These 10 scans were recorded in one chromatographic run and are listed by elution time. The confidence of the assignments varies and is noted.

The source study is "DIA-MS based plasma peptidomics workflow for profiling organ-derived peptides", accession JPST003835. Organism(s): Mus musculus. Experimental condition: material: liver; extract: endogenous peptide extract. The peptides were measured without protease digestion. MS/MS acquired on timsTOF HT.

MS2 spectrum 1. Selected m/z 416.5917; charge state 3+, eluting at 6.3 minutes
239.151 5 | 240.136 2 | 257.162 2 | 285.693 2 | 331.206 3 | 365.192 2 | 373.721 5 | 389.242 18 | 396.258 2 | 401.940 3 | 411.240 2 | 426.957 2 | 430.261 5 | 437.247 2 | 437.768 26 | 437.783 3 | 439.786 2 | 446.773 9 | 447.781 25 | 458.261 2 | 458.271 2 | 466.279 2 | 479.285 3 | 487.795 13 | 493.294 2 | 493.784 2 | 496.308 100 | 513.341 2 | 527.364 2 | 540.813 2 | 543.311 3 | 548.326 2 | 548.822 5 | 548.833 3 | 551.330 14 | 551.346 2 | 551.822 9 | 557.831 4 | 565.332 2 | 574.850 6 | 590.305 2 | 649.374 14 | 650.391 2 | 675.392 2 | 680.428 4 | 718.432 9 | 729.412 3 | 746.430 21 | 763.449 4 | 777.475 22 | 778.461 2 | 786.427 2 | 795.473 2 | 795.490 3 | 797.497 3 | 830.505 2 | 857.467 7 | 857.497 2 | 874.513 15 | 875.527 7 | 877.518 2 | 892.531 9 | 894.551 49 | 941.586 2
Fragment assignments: 496.308 is y9++, 894.551 is y8, 447.781 is y8++, 487.795 is y9-NH3++, 551.822 is y10-NH3++, 239.151 is b2-H2O, 797.497 is y7, 331.206 is y9+++, 257.162 is b2, 466.279 is b8++, 675.392 is int(PPQRPV), 240.136 is b2-NH3, 513.341 is y5
Call: KQPPQRPVAKV
Conf.: very strong
Backbone bonds with an ion: 5 of 10 | Taxon: Mus musculus | Measured neutral mass: 1246.753 Da | Residues whose order the peaks leave open: K1-Q2, Q5-R6, P7-V8, A9-V11

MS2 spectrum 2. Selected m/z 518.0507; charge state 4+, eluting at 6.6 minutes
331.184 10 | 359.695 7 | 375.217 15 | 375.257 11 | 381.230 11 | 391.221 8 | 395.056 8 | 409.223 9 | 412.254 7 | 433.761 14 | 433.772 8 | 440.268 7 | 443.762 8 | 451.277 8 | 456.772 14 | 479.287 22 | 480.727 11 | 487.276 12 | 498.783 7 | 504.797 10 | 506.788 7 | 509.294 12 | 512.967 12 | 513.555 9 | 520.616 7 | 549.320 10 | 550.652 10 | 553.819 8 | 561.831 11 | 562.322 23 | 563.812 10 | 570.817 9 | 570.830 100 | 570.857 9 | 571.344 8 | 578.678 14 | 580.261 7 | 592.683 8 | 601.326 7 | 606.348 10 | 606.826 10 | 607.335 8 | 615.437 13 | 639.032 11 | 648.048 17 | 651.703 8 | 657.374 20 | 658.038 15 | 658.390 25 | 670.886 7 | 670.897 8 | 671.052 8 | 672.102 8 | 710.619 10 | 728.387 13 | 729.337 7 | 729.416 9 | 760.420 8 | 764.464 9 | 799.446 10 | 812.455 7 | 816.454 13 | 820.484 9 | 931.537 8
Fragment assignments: 570.830 is y10++, 562.322 is y10-NH3++, 657.374 is y18+++, 615.437 is y5, 816.454 is b8, 509.294 is y14+++, 561.831 is y10-H2O++, 606.826 is b12++, 504.797 is b10-H2O++, 549.320 is b11++, 729.416 is b7, 513.555 is p-H2O++++, 592.683 is y16+++, 670.886 is y12++, 601.326 is b6
Call: VGHHLGKSIPADNQIKARK
Conf.: very strong
Backbone bonds with an ion: 10 of 18 | Taxon: Mus musculus | Measured neutral mass: 2068.174 Da | Residues whose order the peaks leave open: G2-H3, H4-L5, P10-A11, N13-Q14, I15-K19

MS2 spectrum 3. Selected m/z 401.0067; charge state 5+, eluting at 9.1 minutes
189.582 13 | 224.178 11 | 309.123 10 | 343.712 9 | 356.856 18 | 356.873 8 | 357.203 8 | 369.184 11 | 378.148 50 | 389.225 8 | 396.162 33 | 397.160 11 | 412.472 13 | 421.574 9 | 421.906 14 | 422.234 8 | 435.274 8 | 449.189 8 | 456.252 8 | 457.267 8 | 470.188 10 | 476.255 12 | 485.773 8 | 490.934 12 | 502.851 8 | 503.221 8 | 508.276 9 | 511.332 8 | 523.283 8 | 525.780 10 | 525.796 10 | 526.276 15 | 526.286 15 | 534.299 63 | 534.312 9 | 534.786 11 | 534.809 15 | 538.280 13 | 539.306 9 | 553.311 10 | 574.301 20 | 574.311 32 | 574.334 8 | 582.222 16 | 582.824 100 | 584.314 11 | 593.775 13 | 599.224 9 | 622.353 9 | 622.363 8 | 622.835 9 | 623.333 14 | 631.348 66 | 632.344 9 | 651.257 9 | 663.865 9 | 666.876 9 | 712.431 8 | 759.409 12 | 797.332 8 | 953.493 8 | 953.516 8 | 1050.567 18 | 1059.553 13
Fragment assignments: 582.824 is y10++, 631.348 is y11++, 534.299 is y9++, 378.148 is b4-H2O, 396.162 is b4, 574.311 is y10-NH3++, 1050.567 is y9-NH3, 582.222 is b6, 189.582 is b4-H2O++, 525.780 is y9-NH3++, 651.257 is b7-H2O, 622.835 is y11-NH3++, 666.876 is y12++, 449.189 is b5-H2O, 457.267 is y7++, 953.516 is y8-NH3, 435.274 is y3, 485.773 is y8++
Call: HGNSADSAPPPGRHGQLFR
Conf.: strong
Backbone bonds with an ion: 9 of 18 | Taxon: Mus musculus | Measured neutral mass: 1999.997 Da | Residues whose order the peaks leave open: H1-S4, A5-D6, R13-Q16, L17-R19

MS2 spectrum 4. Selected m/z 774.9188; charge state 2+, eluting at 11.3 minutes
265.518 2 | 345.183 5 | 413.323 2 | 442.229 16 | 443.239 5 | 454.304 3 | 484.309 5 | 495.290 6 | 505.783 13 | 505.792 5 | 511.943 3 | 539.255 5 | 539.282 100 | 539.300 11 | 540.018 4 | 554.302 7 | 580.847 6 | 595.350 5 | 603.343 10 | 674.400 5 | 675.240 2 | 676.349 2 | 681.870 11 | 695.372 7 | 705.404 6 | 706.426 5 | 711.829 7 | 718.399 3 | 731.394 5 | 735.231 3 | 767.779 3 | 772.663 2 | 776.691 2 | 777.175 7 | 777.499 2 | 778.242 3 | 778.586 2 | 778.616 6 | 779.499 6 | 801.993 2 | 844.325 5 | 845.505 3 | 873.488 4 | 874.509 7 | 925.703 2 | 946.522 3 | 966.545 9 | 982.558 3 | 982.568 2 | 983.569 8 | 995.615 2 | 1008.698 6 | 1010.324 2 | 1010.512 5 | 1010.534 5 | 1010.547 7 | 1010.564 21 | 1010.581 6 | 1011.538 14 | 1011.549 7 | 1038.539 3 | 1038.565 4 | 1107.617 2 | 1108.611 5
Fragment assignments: 539.282 is y6, 442.229 is y5, 505.783 is b10++, 681.870 is y14++, 554.302 is b11++, 1010.547 is b10, 705.404 is b7, 345.183 is y4, 873.488 is b9, 1038.539 is y11, 845.505 is a9, 982.558 is a10, 1107.617 is b11, 676.349 is y7
Call: VSRPAPPPAHPPPSAA
Conf.: strong
Backbone bonds with an ion: 7 of 15 | Taxon: Mus musculus | Measured neutral mass: 1547.823 Da | Residues whose order the peaks leave open: V1-S2, R3-A5, P8-A9, P13-A16

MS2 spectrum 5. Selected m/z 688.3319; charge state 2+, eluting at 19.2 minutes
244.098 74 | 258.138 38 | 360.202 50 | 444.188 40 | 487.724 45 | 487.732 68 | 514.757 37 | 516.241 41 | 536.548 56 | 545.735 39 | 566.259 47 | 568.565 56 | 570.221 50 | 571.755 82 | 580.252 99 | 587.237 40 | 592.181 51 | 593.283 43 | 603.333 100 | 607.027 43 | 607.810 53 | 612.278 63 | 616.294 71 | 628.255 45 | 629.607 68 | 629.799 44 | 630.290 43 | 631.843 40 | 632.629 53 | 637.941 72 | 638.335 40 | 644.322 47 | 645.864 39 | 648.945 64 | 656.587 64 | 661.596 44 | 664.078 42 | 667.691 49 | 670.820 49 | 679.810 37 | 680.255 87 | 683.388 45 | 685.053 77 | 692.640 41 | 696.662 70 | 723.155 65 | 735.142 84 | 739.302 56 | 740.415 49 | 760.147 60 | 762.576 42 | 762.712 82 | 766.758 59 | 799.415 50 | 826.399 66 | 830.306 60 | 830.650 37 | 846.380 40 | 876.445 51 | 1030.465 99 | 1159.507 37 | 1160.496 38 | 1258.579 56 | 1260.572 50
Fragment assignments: 603.333 is y5, 580.252 is b10++, 1030.465 is b9, 1258.579 is b11, 876.445 is y7, 570.221 is b6-NH3, 629.799 is b11++, 587.237 is b6, 679.810 is p-NH3++, 1159.507 is b10
Call: ADQGQSWKEEVV
Conf.: very strong
Backbone bonds with an ion: 6 of 11 | Measured neutral mass: 1374.649 Da | Residues whose order the peaks leave open: A1-Q5, K8-E9

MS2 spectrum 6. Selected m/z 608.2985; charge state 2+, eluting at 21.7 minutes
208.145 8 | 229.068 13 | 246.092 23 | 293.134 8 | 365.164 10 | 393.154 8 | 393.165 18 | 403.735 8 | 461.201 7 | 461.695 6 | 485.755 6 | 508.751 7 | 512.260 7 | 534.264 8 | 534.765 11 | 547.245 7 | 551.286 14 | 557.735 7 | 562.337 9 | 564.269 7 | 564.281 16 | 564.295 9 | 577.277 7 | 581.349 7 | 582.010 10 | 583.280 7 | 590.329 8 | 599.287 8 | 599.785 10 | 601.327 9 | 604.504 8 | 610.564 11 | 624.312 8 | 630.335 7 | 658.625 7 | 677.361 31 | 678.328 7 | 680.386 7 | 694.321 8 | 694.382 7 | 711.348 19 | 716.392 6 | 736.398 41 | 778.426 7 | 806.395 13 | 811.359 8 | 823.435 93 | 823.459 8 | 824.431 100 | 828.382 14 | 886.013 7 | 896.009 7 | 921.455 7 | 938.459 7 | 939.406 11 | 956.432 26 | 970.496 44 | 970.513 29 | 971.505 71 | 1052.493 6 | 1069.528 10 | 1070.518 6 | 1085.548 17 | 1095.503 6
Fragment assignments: 823.435 is y7, 970.496 is y8, 736.398 is y6, 956.432 is b8, 246.092 is b2, 828.382 is b7, 551.286 is y4, 806.395 is y7-NH3, 229.068 is b2-NH3, 939.406 is b8-NH3, 1069.528 is b9, 599.785 is p-NH3++, 365.164 is a3, 393.154 is b3, 534.264 is y4-NH3, 599.287 is p-H2O++, 811.359 is b7-NH3, 485.755 is y8++, 1052.493 is b9-NH3
Call: MNFSGKYQLQ
Conf.: very strong
Backbone bonds with an ion: 7 of 9 | Taxon: Mus musculus | Measured neutral mass: 1214.582 Da | Residues whose order the peaks leave open: M1-N2, G5-K6

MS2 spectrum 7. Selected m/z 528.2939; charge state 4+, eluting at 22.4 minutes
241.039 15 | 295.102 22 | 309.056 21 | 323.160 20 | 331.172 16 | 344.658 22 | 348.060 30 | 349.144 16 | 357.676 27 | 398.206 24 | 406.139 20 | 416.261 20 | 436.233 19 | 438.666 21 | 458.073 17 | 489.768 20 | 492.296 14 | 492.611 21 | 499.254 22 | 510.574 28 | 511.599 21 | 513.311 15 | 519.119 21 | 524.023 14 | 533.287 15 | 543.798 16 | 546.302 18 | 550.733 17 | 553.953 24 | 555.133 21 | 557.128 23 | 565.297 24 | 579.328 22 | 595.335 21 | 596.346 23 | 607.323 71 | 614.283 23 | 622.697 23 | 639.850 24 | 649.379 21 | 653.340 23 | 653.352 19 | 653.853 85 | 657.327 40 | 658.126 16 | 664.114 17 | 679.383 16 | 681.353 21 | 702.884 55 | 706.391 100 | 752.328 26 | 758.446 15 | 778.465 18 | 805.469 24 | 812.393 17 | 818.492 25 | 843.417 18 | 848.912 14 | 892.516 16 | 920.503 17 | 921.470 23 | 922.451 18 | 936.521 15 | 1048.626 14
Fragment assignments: 706.391 is b6, 607.323 is b5, 702.884 is y13++, 818.492 is y7, 805.469 is b7, 579.328 is a5, 653.352 is y12++, 546.302 is y10++, 331.172 is b3
Call: SSRIYVVDVGSEPRAPKLH
Conf.: strong
Backbone bonds with an ion: 6 of 18 | Measured neutral mass: 2109.146 Da | Residues whose order the peaks leave open: S1-R3, I4-Y5, D8-V9, G10-E12, P13-H19

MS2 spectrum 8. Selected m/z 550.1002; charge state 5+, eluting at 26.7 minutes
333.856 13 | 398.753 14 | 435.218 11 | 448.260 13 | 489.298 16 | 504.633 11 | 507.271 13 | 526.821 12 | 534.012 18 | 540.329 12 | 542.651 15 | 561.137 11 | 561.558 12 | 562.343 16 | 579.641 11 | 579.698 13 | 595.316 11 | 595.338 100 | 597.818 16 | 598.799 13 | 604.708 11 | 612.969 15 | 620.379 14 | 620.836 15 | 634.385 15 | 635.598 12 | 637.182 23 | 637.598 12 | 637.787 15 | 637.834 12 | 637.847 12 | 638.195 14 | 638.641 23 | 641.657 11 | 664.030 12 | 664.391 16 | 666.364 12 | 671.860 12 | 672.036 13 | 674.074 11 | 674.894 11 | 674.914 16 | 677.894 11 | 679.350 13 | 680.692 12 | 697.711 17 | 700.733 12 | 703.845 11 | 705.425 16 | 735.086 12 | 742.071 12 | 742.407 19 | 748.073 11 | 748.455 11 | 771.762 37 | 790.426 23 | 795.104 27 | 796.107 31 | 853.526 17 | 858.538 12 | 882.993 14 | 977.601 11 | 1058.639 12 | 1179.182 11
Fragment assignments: 595.338 is y10++, 795.104 is y21+++, 489.298 is y8++, 672.036 is y17+++, 977.601 is y8, 435.218 is b4
Call: VTYAAQVHLKSPFDPDNKRVKGIY
Conf.: weak
Measured neutral mass: 2745.465 Da

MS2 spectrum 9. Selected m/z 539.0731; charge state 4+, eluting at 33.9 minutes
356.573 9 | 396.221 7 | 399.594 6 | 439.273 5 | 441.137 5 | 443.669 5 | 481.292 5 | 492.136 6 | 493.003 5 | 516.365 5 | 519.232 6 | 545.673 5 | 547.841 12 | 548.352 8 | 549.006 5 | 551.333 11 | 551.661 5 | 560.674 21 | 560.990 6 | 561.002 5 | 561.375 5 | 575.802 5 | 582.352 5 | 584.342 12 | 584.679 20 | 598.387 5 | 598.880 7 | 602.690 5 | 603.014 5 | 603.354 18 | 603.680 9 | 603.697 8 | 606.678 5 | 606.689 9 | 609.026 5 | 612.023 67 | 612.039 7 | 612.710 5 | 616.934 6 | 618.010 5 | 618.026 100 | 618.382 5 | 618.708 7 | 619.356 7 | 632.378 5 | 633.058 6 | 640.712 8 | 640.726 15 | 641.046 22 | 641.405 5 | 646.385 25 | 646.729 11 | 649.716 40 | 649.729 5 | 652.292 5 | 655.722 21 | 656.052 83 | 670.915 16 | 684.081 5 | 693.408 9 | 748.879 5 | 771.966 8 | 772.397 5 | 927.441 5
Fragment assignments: 618.026 is b17+++, 655.722 is b18+++, 584.679 is b16+++ M+1, 670.915 is b12++, 547.841 is b10++, 584.342 is b16+++, 693.408 is b19+++, 771.966 is b14++, 481.292 is b13+++, 582.352 is b5-NH3
Call: SRARKLPIATVFTTHATLLG
Conf.: strong
Backbone bonds with an ion: 8 of 19 | Taxon: Mus musculus | Measured neutral mass: 2152.263 Da | Residues whose order the peaks leave open: S1-T10, V11-F12, H15-A16

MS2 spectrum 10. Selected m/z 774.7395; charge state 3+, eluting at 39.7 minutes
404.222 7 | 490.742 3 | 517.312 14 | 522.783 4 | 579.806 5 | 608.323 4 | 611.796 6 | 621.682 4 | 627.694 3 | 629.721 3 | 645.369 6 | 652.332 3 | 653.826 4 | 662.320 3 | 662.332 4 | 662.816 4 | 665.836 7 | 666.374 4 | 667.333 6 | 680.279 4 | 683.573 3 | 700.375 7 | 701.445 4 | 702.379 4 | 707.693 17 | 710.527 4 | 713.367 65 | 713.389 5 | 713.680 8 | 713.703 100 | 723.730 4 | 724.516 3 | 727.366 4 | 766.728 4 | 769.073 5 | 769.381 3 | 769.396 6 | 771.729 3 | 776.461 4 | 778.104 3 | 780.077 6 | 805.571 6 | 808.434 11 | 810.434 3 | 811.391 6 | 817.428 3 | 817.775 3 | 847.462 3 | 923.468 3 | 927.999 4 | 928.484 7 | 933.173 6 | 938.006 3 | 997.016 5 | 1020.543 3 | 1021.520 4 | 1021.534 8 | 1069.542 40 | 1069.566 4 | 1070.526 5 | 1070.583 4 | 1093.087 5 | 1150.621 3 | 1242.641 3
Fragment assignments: 713.703 is y17+++ M+1, 713.367 is y17+++, 1069.542 is y17++, 517.312 is y4, 808.434 is y6, 404.222 is y3, 700.375 is b12++, 611.796 is y10++, 645.369 is y5, 769.073 is p-NH3+++, 662.816 is y11++ M+1, 923.468 is y7, 490.742 is y8++, 662.320 is y11++
Call: ALPWVRYITQNGDYQLRTQ
Conf.: very strong
Backbone bonds with an ion: 9 of 18 | Taxon: Mus musculus | Measured neutral mass: 2321.197 Da | Residues whose order the peaks leave open: A1-L2, P3-I8, Q10-N11, R17-Q19